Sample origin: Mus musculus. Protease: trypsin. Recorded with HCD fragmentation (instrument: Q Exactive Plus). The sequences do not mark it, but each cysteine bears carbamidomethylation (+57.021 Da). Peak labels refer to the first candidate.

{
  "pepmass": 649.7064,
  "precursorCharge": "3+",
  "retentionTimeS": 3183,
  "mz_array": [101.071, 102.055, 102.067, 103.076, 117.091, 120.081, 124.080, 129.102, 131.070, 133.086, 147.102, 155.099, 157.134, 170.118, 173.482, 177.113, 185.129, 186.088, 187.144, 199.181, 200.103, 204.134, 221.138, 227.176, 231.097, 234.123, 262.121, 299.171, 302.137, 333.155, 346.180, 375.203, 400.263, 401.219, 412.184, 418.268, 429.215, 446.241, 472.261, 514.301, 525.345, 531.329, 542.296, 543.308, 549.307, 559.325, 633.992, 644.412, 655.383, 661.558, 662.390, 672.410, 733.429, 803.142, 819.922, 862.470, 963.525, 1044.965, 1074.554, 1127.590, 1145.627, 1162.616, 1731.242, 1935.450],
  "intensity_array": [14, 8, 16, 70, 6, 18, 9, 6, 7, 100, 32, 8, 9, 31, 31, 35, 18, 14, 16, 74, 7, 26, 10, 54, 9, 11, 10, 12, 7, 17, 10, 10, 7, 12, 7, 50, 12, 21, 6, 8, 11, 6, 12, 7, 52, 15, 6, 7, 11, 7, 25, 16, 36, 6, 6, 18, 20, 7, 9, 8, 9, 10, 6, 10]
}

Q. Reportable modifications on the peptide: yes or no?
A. Yes. Mods: hydroxyisobutyrylation on K15.

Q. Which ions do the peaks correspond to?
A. y2 +GK (204.13), y3 +K[+86.0368] (418.27), y4 +M (549.31), y5 +L (662.39), y6 +A (733.43), y7 +E (862.47), y8 +T (963.53), y10 +AQ (1162.62), b2 +IL (227.18), b5 +LAN (525.35), b6 +F (672.41), y1-H2O (129.10), y9-NH3 (1074.55), b6-NH3 (655.38), a2 (199.18), a6 (644.41), internal-LAN (299.17), internal-TEA (302.14), internal-ANF (333.16), internal-NFL (375.20), internal-LANF (446.24), imm(Q) (101.07), imm(E) (102.06), imm(F) (120.08)

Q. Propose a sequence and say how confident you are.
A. ILLANFLAQTEALMK[+86.0368]GK
Assignment confidence: good

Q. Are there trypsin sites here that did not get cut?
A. There are none.